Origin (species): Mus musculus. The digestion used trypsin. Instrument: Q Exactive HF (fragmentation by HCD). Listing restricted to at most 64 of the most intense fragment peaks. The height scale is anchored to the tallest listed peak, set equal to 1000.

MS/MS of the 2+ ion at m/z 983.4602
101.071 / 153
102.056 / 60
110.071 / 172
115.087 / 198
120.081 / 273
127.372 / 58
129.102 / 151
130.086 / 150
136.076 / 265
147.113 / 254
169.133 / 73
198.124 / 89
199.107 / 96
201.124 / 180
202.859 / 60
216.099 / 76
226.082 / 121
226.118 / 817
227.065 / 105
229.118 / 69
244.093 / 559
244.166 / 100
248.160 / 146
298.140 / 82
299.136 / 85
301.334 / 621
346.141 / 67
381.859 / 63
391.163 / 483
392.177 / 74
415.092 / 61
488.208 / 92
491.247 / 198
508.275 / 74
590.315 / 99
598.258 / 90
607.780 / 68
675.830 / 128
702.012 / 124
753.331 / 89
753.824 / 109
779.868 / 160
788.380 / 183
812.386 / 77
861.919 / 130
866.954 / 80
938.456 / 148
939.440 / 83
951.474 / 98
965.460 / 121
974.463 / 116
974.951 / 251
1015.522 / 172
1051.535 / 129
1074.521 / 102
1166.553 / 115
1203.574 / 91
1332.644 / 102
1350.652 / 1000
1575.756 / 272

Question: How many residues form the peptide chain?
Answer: 17 residues.

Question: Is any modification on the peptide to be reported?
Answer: No, none to report.

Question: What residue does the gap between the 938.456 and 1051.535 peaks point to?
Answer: It works out to 113.079, which fits leucine or isoleucine (L/I) (residue mass 113.084).

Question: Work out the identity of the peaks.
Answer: 101.07 [a1] | 102.06 [immonium E] | 120.08 [immonium F] | 129.10 [y1-18] | 130.09 [y1-17] | 147.11 [y1] | 198.12 [PQ-28 internal] | 201.12 [LS internal] | 216.10 [a2] | 226.08 [b2-18] | 226.12 [PQ internal] | 227.07 [b2-17] | 229.12 [DL internal] | 244.09 [b2] | 248.16 [y2] | 391.16 [b3] | 488.21 [b4] | 491.25 [y4] | 590.32 [y5] | 598.26 [b5-18] | 675.83 [y12^2] | 779.87 [y14-17^2] | 788.38 [y14^2] | 861.92 [y15^2] | 938.46 [y8] | 974.46 [p-18^2] | 974.95 [p-17^2] | 1051.54 [y9] | 1166.55 [y10] | 1332.64 [y12-18] | 1350.65 [y12] | 1575.76 [y14]

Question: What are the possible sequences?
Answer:
  QDFPQPSDLSNFVNETK, probability 99%